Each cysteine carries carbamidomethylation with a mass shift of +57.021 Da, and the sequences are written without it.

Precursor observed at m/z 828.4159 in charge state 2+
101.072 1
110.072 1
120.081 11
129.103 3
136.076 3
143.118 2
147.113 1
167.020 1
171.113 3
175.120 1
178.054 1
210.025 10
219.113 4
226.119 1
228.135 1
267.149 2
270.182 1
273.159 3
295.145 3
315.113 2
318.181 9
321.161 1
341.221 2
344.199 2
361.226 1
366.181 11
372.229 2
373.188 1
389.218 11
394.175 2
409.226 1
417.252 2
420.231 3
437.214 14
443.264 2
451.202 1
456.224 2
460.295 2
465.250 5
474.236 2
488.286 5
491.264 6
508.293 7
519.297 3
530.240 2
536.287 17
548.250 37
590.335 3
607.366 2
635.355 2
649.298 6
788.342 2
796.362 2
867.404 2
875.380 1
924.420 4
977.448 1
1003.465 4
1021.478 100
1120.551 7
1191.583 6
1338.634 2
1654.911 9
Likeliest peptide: VAFFAVPGAFTPGCSK
Conf.: 0.99
Also possible: nothing close
Monoisotopic mass: 1654.8177 Da; Mass error: -0.3 ppm; Matched intensity: 72%; Bond coverage: 13 of 15; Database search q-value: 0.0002; Protein's organism: Acanthamoeba castellanii; Neutral mass: 1654.817 Da
Peak identities: 120.08 is Imm-F; 129.10 is y1-H2O; 143.12 is a2; 147.11 is y1; 171.11 is b2; 219.11 is int AF; 226.12 is int PGA; 267.15 is int FF-CO; 295.15 is int FF; 315.11 is int PGC; 318.18 is b3; 366.18 is int AFF; 373.19 is int PGAF; 394.18 is y3; 451.20 is y4; 465.25 is b4; 474.24 is int PGAFT; 508.29 is a5; 530.24 is y5-H2O; 536.29 is b5; 548.25 is y5; 635.36 is b6; 649.30 is y6; 796.36 is y7; 867.40 is y8; 924.42 is y9; 1003.47 is y10-H2O; 1021.48 is y10; 1120.55 is y11; 1191.58 is y12

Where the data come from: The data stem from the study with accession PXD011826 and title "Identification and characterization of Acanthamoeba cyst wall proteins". Origin (species): Acanthamoeba castellanii str. Neff. Conditions of this sample: strain: Neff; material: purified mature cyst walls. Digestion of the proteins employed trypsin.